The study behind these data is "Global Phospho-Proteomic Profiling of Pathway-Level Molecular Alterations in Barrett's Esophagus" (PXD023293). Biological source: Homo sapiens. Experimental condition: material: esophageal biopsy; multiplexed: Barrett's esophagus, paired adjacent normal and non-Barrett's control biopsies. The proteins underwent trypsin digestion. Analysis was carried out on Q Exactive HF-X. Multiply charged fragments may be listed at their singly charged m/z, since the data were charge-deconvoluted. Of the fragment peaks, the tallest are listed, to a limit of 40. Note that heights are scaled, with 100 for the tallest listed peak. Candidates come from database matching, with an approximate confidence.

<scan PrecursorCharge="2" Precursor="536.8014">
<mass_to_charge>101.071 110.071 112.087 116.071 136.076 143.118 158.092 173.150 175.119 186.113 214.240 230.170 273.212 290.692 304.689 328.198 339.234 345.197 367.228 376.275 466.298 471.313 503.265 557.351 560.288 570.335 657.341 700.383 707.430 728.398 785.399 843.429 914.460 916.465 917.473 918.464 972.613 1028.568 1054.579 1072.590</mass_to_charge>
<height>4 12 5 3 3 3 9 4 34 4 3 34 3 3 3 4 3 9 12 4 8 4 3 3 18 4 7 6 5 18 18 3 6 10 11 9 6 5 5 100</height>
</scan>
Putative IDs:
* (+229.16)-DGTGPAGLR, probability 0.99
Elemental formula: C42[13C]4H78N13[15N]O15
Calculated monoisotopic mass: 1071.5876 Da
Error: +0.6 ppm
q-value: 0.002
Protein match: Phagosome assembly factor 1 (PHAF1, Q9BSU1)
Position in protein: 206-214
Taxon: Homo sapiens
Neutral mass: 1071.588 Da
Peak assignments:
| m/z | ion |
|---|---|
| 112.087 | immonium R-NH3 |
| 158.092 | y1-NH3 |
| 175.119 | y1 |
| 230.170 | intact tag |
| 328.198 | y3-NH3 |
| 345.197 | b1 |
| 503.265 | b3 |
| 560.288 | b4 |
| 570.335 | y6 |
| 657.341 | b5 |
| 728.398 | y8 |
| 785.399 | b7 |
| 1072.590 | prec |